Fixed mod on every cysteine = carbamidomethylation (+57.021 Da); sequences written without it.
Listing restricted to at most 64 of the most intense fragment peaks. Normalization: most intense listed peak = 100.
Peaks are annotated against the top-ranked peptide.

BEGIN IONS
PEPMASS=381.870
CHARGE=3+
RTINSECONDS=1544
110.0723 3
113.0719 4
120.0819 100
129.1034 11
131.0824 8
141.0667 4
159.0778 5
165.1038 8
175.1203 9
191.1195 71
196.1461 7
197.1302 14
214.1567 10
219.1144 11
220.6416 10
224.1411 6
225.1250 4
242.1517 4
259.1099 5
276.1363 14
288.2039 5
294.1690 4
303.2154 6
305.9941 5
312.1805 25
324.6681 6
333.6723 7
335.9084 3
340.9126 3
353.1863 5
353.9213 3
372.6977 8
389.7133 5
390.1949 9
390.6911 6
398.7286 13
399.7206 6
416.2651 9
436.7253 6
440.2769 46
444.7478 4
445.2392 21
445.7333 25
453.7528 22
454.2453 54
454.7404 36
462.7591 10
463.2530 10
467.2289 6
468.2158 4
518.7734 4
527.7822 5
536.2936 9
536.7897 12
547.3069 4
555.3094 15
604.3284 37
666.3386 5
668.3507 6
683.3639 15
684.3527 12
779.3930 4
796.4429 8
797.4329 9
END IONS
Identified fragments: 110.0723 imm(H), 120.0819 imm(F), 129.1034 y1-H2O, 191.1195 a2, 214.1567 internal LQ-CO, 219.1144 b2, 220.6416 y3++, 242.1517 internal LQ, 294.1690 internal HR, 303.2154 y2, 333.6723 y5-NH3++, 398.7286 y6++, 440.2769 y3, 454.2453 y7-H2O++, 454.7404 y7-NH3++, 463.2530 y7++, 527.7822 y8-H2O++, 536.7897 y8++, 555.3094 y4, 666.3386 y5-NH3, 683.3639 y5, 796.4429 y6
What it could be:
1. AFQ(+0.98)LQDHRK | highly likely
Formula: C50H78N16O15
Monoisotopic mass: 1142.5833 Da
Backbone bonds with an ion: 7 of 8
Protein match: Serine/threonine-protein phosphatase with EF-hands 1 (PPEF1, O14829)
Residues: 491-499
Precursor neutral mass: 1142.588 Da

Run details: Material from Homo sapiens was analysed. Peptides were produced with trypsin as the protease. Fragmented by HCD.